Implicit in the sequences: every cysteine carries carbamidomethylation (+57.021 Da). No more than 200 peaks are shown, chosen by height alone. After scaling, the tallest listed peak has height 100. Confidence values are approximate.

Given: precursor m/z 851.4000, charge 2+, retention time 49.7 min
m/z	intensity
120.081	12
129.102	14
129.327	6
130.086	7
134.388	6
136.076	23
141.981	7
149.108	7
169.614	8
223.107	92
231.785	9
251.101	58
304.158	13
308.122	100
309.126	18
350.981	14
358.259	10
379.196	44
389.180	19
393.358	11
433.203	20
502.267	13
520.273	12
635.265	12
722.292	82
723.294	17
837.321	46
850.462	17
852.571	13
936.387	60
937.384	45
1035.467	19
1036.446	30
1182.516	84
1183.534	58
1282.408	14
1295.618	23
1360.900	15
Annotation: 308.12 b3; 223.11 a2; 1182.52 y10; 722.29 y6; 936.39 y8; 251.10 b2; 837.32 y7; 937.38 y8 isotope; 136.08 imm Y; 1295.62 y11; 433.20 y3; 1035.47 y9; 389.18 b4-H2O; 309.13 b3 isotope; 723.29 y6 isotope; 502.27 b5-H2O; 304.16 y2; 520.27 b5; 635.27 y5; 120.08 imm F
Sequence: SYGVIFVVDSSDEER
Posterior probability: 99%
PTMs: none
Molecular formula: C74H112N18O28
Matched intensity: 73%
Bond coverage: 11 of 14
Taxon: Homo sapiens
Precursor neutral mass: 1700.785 Da
Residues the ladder does not order: S1-Y2, S11-D12, E14-R15

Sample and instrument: The sample was taken from Homo sapiens. Which fragmentation method? HCD.